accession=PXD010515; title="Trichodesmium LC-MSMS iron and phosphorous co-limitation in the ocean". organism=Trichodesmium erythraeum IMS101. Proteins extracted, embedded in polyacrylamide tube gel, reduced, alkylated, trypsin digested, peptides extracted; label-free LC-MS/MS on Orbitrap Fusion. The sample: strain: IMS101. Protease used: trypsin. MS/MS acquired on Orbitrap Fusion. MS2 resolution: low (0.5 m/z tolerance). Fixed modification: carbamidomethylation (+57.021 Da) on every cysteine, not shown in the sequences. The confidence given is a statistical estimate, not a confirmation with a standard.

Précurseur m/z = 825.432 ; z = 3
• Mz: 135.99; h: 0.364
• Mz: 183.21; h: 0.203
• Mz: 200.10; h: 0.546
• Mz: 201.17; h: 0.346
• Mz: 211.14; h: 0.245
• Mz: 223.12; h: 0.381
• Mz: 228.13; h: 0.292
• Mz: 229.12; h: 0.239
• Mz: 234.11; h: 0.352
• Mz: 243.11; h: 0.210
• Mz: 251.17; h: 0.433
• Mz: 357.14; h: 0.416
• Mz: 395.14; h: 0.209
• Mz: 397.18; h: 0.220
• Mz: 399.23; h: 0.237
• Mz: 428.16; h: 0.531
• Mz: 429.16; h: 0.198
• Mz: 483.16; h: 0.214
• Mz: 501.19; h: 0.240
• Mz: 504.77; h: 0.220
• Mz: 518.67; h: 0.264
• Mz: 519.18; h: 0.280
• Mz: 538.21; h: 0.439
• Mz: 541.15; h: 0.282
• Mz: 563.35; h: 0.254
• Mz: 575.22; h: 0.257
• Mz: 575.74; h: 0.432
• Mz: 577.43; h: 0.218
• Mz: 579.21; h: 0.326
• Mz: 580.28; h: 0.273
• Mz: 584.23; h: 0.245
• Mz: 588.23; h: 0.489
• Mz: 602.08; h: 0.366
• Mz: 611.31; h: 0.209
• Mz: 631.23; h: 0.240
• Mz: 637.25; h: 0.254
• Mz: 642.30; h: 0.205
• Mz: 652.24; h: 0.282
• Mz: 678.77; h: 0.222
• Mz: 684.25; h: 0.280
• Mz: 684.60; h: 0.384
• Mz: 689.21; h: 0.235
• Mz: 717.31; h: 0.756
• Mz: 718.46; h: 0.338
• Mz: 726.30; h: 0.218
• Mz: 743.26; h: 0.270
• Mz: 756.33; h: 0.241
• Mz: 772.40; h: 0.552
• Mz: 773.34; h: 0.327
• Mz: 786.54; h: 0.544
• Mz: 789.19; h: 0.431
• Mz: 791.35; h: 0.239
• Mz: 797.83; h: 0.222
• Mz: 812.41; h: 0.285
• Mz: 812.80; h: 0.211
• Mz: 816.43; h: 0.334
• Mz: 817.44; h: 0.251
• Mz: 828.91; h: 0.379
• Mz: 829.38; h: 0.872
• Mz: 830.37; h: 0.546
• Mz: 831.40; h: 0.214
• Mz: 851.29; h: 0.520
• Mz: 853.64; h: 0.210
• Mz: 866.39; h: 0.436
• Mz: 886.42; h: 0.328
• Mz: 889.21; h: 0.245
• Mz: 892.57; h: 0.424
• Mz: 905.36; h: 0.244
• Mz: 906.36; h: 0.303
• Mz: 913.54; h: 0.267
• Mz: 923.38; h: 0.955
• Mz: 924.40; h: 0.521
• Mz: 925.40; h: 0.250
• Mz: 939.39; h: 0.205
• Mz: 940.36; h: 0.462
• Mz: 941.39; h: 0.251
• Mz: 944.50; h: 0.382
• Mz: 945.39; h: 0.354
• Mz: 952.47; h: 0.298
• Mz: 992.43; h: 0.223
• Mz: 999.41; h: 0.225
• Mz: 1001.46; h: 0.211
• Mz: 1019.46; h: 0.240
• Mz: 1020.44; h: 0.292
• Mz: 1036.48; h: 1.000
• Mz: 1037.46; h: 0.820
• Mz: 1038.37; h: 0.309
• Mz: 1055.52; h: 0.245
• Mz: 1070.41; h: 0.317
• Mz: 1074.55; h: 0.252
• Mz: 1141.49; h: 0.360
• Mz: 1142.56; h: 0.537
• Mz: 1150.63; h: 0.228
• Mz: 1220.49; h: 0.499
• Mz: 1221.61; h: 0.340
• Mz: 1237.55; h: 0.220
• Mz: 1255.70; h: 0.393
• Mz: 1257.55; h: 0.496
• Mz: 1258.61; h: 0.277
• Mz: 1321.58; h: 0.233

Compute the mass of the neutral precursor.
2473.274 Da, obtained as 3 × (m/z − 1.00728).

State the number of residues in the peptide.
23 residues.

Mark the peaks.
mz,ion
135.99,Y immonium
223.12,a(2)
251.17,b(2)
538.21,y(4)
575.74,b(11)^2
579.21,b(5)
611.31,b(12)^2
684.60,b(20)^3
772.40,y(6)
773.34,y(6) 13C
791.35,b(7)-18
829.38,y(7)
830.37,y(7) 13C
866.39,b(8)
905.36,b(9)-18
923.38,b(9)
924.40,b(9) 13C
1019.46,b(10)-17
1036.48,b(10)
1037.46,b(10) 13C
1070.41,y(9)
1141.49,y(10)

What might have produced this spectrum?
  LHSQLDDGGLLALAIQGPHNNYK (99%)

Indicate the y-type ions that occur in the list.
y4, y6, y7, y9 and y10.